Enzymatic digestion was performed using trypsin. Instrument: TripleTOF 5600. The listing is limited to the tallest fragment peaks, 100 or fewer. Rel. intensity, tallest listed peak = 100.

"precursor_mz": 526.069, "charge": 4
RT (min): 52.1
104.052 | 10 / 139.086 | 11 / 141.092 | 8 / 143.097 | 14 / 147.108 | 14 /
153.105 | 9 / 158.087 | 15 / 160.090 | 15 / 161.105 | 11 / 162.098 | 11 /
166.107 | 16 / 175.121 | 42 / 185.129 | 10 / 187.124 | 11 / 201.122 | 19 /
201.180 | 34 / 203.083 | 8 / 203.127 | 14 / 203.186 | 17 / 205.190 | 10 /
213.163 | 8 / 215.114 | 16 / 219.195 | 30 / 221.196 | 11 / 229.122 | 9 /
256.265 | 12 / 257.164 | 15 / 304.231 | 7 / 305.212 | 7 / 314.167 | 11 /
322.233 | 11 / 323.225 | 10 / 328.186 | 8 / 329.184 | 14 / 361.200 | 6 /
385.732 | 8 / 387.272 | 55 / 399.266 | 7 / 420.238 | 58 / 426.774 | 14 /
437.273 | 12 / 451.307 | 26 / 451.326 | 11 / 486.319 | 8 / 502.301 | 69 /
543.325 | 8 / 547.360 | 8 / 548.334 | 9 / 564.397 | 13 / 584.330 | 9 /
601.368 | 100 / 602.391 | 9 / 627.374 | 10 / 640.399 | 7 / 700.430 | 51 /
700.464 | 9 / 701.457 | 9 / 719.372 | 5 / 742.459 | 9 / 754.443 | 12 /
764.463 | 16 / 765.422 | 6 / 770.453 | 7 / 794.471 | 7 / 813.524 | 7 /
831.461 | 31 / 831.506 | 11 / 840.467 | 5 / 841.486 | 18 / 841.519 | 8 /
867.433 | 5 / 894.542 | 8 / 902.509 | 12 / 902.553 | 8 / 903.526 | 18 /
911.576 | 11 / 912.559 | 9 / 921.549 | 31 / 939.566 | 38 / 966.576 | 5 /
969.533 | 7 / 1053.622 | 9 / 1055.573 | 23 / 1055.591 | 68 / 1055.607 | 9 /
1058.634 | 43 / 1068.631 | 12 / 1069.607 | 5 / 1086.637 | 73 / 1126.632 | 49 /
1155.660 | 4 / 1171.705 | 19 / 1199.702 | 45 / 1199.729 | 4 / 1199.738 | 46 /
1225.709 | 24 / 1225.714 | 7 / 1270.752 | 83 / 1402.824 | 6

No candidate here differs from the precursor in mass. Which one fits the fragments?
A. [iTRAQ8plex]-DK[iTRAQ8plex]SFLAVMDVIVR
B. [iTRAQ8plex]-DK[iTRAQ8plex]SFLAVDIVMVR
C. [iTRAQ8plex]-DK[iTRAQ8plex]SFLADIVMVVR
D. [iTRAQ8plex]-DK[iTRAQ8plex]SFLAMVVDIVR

Best fit: D
The matched b and y ions number 12 for A, 10 for B, 10 for C and 14 for D.

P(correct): 0.90
Fragment annotation: 104.052 = imm(M) | 175.121 = y1 | 185.129 = int LA | 203.083 = int AM | 257.164 = y2-NH3 | 305.212 = whole tag | 328.186 = int VDI | 387.272 = y3 | 420.238 = b1 | 426.774 = b2^2+ | 502.301 = y4 | 584.330 = y5-NH3 | 601.368 = y5 | 627.374 = b6-NH3^2+ | 700.430 = y6 | 831.461 = y7 | 841.519 = y12^2+ | 902.509 = y8 | 911.576 = a3 | 921.549 = b3-H2O | 939.566 = b3 | 1068.631 = b4-H2O | 1069.607 = b4-NH3 | 1086.637 = b4 | 1199.729 = b5 | 1270.752 = b6